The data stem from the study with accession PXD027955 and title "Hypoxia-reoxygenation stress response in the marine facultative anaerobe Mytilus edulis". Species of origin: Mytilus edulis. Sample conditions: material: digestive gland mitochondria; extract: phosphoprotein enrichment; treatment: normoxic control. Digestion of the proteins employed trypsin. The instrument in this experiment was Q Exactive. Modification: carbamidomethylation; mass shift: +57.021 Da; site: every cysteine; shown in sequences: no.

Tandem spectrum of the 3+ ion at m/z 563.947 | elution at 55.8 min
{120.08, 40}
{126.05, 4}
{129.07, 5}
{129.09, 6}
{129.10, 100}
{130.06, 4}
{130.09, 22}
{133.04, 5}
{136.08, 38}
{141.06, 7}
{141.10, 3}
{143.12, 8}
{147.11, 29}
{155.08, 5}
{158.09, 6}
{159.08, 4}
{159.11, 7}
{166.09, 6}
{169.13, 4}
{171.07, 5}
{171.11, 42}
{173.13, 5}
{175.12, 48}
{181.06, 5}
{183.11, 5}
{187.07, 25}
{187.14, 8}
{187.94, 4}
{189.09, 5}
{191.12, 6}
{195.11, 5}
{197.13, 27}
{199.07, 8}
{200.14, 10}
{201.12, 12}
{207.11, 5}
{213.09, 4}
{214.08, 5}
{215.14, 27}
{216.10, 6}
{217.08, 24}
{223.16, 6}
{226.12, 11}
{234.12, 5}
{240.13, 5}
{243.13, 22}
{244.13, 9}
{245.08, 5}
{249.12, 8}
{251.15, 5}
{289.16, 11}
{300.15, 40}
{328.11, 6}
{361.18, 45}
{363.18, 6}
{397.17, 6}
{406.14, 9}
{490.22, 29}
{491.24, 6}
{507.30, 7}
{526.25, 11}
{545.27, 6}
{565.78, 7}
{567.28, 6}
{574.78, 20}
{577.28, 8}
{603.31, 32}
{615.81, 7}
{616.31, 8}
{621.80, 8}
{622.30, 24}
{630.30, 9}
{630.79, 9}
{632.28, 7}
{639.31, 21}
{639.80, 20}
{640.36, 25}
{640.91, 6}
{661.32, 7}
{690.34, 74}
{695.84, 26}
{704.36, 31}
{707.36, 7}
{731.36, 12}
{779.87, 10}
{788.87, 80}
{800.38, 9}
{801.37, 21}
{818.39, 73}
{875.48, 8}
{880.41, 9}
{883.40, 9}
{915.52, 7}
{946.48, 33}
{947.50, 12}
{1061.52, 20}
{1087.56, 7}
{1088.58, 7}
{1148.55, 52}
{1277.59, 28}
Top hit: IGELESDKQSLEGER, probability 99%
Molecular formula: C69H116N20O29
Calculated mass: 1688.8217 Da
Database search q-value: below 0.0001
Taxon: Mytilus edulis
Explained peaks:
788.87	y14^2+
690.34	y6
818.39	y7
1148.55	y10
175.12	y1
361.18	y3
171.11	b2
300.15	b3
946.48	y8
603.31	y5
490.22	y4
1277.59	y11
215.14	int. EL-CO
695.84	y12^2+
187.07	int. GE
217.08	int. ES
243.13	int. EL
801.37	y7-NH3
1061.52	y9
574.78	y10^2+
201.12	int. SL
526.25	y14^3+
779.87	y14-H2O^2+
800.38	y7-H2O
630.30	y11-H2O^2+
244.13	int. DK
143.12	a2
199.07	int. ES-H2O
565.78	y10-H2O^2+
216.10	int. QS
158.09	y1-NH3
173.13	int. SL-CO
183.11	int. SL-H2O
189.09	int. ES-CO
159.08	int. GE-CO